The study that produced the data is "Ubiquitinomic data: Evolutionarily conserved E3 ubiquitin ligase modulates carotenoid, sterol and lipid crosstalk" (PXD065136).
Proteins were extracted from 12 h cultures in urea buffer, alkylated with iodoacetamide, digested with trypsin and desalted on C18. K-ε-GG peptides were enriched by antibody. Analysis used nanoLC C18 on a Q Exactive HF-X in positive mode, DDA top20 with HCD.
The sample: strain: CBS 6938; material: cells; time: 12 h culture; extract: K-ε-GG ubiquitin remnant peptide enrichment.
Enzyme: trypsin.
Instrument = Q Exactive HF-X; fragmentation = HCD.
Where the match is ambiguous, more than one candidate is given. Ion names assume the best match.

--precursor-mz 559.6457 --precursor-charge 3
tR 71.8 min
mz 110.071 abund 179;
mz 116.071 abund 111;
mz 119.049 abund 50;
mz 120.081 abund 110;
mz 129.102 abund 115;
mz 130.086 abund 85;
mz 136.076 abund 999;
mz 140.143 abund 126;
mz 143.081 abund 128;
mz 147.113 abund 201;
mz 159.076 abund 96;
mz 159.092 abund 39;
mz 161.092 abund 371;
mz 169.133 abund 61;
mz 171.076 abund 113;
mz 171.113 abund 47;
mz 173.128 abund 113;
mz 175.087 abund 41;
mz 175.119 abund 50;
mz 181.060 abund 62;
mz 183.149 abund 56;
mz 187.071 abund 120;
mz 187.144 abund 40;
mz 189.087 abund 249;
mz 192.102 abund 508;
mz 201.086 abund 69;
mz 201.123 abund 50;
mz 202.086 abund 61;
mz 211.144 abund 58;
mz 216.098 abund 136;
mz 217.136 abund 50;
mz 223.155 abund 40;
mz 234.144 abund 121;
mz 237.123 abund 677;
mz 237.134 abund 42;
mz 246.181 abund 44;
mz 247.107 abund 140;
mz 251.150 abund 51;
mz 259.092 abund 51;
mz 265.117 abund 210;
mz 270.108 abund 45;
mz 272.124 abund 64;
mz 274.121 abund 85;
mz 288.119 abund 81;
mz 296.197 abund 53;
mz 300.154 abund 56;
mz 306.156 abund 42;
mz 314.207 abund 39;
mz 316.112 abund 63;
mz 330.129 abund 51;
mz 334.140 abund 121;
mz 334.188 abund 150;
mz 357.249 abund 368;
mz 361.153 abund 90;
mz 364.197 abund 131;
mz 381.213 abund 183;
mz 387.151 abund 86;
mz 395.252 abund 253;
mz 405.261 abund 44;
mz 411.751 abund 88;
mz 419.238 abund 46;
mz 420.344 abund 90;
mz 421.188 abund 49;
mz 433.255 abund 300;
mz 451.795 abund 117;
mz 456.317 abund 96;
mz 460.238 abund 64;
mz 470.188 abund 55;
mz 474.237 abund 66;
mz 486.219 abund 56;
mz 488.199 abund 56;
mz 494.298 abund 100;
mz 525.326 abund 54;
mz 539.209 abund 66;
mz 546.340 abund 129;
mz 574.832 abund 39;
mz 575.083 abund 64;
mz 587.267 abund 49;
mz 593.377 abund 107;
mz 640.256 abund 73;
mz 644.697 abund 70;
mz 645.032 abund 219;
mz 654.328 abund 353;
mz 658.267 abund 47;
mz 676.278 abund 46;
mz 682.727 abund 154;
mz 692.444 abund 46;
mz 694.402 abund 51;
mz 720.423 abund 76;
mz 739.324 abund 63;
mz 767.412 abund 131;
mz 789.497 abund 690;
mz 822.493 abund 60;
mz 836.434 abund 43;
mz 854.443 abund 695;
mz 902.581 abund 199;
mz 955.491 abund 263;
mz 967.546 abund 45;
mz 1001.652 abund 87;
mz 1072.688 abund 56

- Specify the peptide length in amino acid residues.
  It has 16 residues.

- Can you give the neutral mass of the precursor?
  1675.915 Da, i.e. (m/z − 1.00728) × 3.

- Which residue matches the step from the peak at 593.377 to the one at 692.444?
  The match is valine (V): gap 99.067, residue mass 99.068.

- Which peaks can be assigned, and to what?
  110.071 immonium H | 129.102 y1-H2O | 130.086 y1-NH3 | 147.113 y1 | 161.092 a2 | 171.076 b2-H2O | 189.087 b2 | 270.108 internal TGE-H2O | 272.124 b3-H2O | 288.119 internal TGE | 300.154 internal EAV | 316.112 internal GEE | 330.129 internal EEA | 334.188 internal PVH | 357.249 y3 | 387.151 internal GEEA | 395.252 y7^2 | 433.255 internal PVHV | 451.795 y8^2 | 456.317 y4 | 593.377 y5 | 658.267 b7-H2O | 676.278 b7 | 692.444 y6 | 694.402 y13^2 | 789.497 y7 | 902.581 y8 | 1001.652 y9 | 1072.688 y10

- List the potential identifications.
  TSTGEEAVLPVHVPLK
Estimated probability: 0.99
Next best: nothing close
Likely interfering peptide: YTSIC[Carbamidomethyl]LFSK [z=2] - 234.144 y2 | 265.117 b2 | 381.213 y3 | 494.298 y4 | 654.328 y5 | 767.412 y6 | 854.443 y7 | 955.491 y8